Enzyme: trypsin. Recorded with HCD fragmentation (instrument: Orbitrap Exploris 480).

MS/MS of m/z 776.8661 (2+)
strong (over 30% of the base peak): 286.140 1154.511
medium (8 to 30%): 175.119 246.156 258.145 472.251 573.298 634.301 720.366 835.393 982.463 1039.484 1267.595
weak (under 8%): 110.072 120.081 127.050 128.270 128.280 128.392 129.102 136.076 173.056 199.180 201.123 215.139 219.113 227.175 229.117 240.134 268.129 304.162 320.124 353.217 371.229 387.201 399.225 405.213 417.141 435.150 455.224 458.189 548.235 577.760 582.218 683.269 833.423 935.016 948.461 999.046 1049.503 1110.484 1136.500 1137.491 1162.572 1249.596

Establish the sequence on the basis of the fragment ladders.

The neutral mass calculated from the precursor m/z 776.8661 and charge 2+ is 1551.718 Da.

y series (read from the C-terminus; start 19.018, water plus a proton):
y1 175.119: +156.101 = R
y2 246.156: +71.037 = A
y4 472.251: +226.095 = a gap that could be E + P
y5 573.298: +101.047 = T
y6 720.366: +147.068 = F
y7 835.393: +115.027 = D
y8 982.463: +147.070 = F
y9 1039.484: +57.021 = G
y10 1154.511: +115.027 = maybe D
y11 1267.595: +113.084 = L/I
Remainder from the last y ion to MH+: 285.13 = a gap that could be E + R, or V + W

b ladder, read from the N-terminal end, beginning with a proton (1.007):
b2 173.056: +172.049 = a gap that could be D + G
b3 286.140: +113.084 = L/I
b4 399.225: +113.085 = L/I

Putting the steps together: <gap 172.049>LL<gap 115.027>GFDFT<gap 226.095>AR. This is not a full sequence. Leu and Ile weigh the same, so both are written L.

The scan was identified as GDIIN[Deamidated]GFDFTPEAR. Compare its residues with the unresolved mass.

172.049: GD, 172.048 by calculation
115.027: N[Deamidated], 115.027 by calculation
226.095: PE, 226.095 by calculation
The whole peptide comes to 1551.721 Da, against 1551.718 measured.

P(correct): 0.99
Peak identities: immonium F 120.08; b2+ 173.06; y1+ 175.12; internal II-CO 199.18; internal DI-CO 201.12; internal II 227.18; internal DI 229.12; y2+ 246.16; a3+ 258.15; b3-H2O+ 268.13; b3+ 286.14; internal N[Deamidated]GF 320.12; a4+ 371.23; b4+ 399.23; internal N[Deamidated]GFD 435.15; y4-NH3+ 455.22; y4+ 472.25; y5+ 573.30; y10++ 577.76; y11++ 634.30; y6+ 720.37; y7+ 835.39; y8+ 982.46; y9+ 1039.48; y10-H2O+ 1136.50; y10-NH3+ 1137.49; y10+ 1154.51; y11+ 1267.60